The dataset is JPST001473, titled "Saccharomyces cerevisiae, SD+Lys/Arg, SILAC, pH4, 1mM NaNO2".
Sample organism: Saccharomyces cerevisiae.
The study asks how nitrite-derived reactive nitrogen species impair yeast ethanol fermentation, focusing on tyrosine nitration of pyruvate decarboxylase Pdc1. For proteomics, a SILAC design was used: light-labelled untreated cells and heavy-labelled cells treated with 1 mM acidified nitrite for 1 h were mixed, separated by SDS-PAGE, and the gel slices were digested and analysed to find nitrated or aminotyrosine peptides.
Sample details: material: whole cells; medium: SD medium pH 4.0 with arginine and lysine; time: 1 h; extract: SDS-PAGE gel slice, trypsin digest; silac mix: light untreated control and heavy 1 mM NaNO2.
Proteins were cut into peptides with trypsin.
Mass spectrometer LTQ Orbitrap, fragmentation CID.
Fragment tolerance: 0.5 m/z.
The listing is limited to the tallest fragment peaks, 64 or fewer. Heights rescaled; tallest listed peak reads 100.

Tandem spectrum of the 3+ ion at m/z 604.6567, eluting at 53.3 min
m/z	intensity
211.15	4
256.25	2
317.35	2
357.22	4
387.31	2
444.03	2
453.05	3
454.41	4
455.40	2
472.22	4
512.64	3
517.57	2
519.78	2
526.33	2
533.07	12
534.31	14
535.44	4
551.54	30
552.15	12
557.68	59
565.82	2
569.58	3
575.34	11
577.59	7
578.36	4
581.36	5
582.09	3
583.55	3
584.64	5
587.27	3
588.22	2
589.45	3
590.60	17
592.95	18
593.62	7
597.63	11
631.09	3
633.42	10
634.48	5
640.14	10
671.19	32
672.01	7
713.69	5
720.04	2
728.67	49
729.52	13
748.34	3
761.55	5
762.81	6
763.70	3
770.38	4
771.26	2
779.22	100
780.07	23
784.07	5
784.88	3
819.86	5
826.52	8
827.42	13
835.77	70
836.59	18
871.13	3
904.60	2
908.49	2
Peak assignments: 387.31 (y3 +VLR), 534.31 (y4 +M[+15.9949]), 633.42 (y5 +V), 761.55 (y6 +Q), 908.49 (y7 +F), 533.07 (y8++ +R), 597.63 (y9++ +E), 671.19 (y10++ +F), 728.67 (y11++ +D), 779.22 (y12++ +T), 835.77 (y13++ +L), 557.68 (y13+++), 871.13 (y14++ +A), 256.25 (b3 +AAL), 357.22 (b4 +T), 472.22 (b5 +D), 748.34 (b7 +FE), 904.60 (b8 +R), 590.60 (b10++ +FQ), 640.14 (b11++ +V), 535.44 (y4 13C), 634.48 (y5 13C)
Best candidate: AALTDFERFQVM[+15.9949]VLR [confident]
Chemical formula: C81H130N22O23S | Monoisotopic mass: 1810.9400 Da | Precursor mass error: +4.6 ppm | Explained intensity: 62% | Residues the ladder does not order: V13-R15